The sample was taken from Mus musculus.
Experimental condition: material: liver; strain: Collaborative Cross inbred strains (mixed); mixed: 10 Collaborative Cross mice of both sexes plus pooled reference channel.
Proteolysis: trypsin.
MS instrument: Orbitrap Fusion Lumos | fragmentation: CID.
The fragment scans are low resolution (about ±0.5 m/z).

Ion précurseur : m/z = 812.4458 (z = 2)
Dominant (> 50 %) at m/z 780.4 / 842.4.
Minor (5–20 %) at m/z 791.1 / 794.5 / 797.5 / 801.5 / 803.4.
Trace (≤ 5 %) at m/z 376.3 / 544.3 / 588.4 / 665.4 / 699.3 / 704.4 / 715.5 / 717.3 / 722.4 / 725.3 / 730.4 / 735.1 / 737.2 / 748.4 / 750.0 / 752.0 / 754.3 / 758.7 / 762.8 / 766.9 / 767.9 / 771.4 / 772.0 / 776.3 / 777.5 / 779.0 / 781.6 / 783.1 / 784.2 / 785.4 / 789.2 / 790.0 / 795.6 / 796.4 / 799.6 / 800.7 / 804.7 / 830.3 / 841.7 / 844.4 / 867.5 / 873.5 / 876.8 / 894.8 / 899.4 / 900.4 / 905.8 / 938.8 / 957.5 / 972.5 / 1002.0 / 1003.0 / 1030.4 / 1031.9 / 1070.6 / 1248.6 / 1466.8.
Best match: [TMT6plex]-SLNWLEM[Oxidation]EK[TMT6plex]
Assignment confidence: probable, 90%
Chemical formula: C67[13C]8H120N14[15N]2O21S | Theoretical neutral mass: 1622.8744 Da | Share of listed intensity explained: 6% | Backbone bonds with an ion: 2 of 8 | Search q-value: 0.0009 | Residues whose order the peaks leave open: S1-E6, M7-E8
Fragment ions: 803.4 is parent-H2O 2+; 376.3 is y1; 972.5 is b6